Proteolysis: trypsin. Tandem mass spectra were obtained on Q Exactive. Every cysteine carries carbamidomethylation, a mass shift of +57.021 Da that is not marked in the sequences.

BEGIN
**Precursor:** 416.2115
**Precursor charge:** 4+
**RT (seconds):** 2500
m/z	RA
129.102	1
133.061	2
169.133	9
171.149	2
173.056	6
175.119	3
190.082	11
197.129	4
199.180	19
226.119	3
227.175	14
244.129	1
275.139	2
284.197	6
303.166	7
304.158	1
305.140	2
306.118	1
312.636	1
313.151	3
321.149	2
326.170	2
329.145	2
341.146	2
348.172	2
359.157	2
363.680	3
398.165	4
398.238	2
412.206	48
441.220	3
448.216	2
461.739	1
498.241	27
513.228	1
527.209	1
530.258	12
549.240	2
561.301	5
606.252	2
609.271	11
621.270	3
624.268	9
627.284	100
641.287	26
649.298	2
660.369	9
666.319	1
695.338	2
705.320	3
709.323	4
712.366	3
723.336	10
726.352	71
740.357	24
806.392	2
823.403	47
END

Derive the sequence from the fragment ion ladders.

The precursor sits at m/z 416.2115 with charge 4+, so the neutral mass is 1660.817 Da.

The y series is read from the C-terminus and starts from water plus a proton (19.018):
y1 175.119: +156.101 = R
y2 304.158: +129.039 = E
y3 441.220: +137.062 = H
y4 498.241: +57.021 = G
y5 627.284: +129.043 = E
y6 726.352: +99.068 = V
y7 823.403: +97.051 = P
What is left from the last y ion to MH+: 838.42 = unidentified residues

b ladder, starting at 1.007 for a proton, read from the N-terminus:
b2 244.129: +243.122 = a mass that would fit D + K, or R + S
b3 359.157: +115.028 = D
b5 513.228: +154.071 = a mass that would fit G + P
b6 641.287: +128.059 = Q
b7 740.357: +99.070 = V

b 740.357 plus y 823.403 differs from the neutral mass plus two protons by 99.07 = V

These steps get as far as [243.122 Da]D[154.071 Da]QVVPVEGHER, leaving the gaps open.

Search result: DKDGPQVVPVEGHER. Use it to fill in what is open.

Gap 243.122 -> DK (243.122)
Gap 154.071 -> GP (154.074)
Calculated mass 1660.817 Da; observed 1660.817 Da.

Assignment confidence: 99%
Marked peaks:
- 169.133: int VP-CO
- 173.056: int DG
- 175.119: y1
- 197.129: int VP
- 226.119: b2-H2O
- 244.129: b2
- 275.139: y7+++
- 304.158: y2
- 305.140: y5-H2O++
- 312.636: b6-NH3++
- 321.149: b6++
- 326.170: int PVE
- 341.146: b3-H2O
- 359.157: b3
- 363.680: y6++
- 398.165: b4-H2O
- 412.206: y7++
- 441.220: y3
- 461.739: y8++
- 498.241: y4
- 513.228: b5
- 609.271: y5-H2O
- 624.268: b6-NH3
- 627.284: y5
- 641.287: b6
- 649.298: int PVEGHE
- 709.323: y6-NH3
- 712.366: a7
- 723.336: b7-NH3
- 726.352: y6
- 740.357: b7
- 823.403: y7